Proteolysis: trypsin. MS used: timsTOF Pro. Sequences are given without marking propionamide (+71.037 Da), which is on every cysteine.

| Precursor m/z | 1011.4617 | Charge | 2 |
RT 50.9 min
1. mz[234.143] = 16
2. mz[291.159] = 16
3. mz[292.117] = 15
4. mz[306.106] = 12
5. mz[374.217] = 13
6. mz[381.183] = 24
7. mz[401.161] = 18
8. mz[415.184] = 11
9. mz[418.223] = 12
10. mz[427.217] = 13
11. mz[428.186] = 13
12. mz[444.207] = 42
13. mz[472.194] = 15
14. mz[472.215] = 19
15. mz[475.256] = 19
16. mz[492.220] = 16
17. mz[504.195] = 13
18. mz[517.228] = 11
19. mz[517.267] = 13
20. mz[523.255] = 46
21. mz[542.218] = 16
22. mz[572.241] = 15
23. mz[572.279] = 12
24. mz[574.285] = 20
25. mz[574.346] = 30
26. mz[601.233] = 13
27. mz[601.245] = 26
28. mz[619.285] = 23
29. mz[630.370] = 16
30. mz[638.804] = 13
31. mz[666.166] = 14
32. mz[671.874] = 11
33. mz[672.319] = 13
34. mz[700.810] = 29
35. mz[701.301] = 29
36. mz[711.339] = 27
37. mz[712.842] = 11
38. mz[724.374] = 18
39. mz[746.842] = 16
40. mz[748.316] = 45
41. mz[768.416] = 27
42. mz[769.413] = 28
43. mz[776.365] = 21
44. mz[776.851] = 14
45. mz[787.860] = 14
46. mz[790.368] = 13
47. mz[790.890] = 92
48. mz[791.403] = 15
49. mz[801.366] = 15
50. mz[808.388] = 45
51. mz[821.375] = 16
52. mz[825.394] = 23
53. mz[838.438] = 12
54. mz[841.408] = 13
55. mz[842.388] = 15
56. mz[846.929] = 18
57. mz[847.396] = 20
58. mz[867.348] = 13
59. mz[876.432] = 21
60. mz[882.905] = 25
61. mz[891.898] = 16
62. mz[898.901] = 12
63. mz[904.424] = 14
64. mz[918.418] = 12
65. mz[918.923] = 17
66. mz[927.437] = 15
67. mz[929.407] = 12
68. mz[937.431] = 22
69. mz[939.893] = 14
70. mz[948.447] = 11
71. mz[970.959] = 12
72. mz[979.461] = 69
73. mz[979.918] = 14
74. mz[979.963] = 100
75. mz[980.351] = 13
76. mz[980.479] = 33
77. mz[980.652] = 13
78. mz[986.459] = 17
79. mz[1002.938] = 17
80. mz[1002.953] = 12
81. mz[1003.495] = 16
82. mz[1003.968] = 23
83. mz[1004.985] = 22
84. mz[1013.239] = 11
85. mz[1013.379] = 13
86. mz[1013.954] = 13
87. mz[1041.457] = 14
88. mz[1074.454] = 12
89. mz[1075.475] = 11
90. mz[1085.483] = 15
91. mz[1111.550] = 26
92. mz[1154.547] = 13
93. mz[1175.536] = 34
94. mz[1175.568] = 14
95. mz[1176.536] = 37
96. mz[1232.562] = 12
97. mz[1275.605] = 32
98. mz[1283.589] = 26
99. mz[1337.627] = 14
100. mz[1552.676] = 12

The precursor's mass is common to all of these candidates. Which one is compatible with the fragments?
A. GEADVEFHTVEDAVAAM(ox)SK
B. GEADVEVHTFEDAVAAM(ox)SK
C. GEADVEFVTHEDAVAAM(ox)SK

Pick C, GEADVEFVTHEDAVAAM(ox)SK.

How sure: confident, 99%
Peak assignments:
m/z 234.14: y2+
m/z 381.18: y3+
m/z 523.26: y5+
m/z 808.39: y8+
m/z 937.43: y9+
m/z 1175.54: y11+
m/z 711.34: y13++
m/z 825.39: y15++
m/z 882.91: y16++
m/z 918.42: y17++
m/z 601.25: b6+
m/z 748.32: b7+
m/z 847.40: b8+
m/z 948.45: b9+
m/z 1085.48: b10+
m/z 700.81: b13++
m/z 821.38: b16++
m/z 790.37: y8-H2O+
m/z 1552.68: b15-H2O+
m/z 776.85: b15-H2O++
m/z 929.41: b18-H2O++
m/z 979.46: precursor-CH4SO++
m/z 1002.95: precursor-NH3++
m/z 415.18: internal EADV
m/z 475.26: internal VEFV
m/z 918.92: y17++ isotope
m/z 979.96: precursor-CH4SO++ isotope
m/z 1176.54: y11+ isotope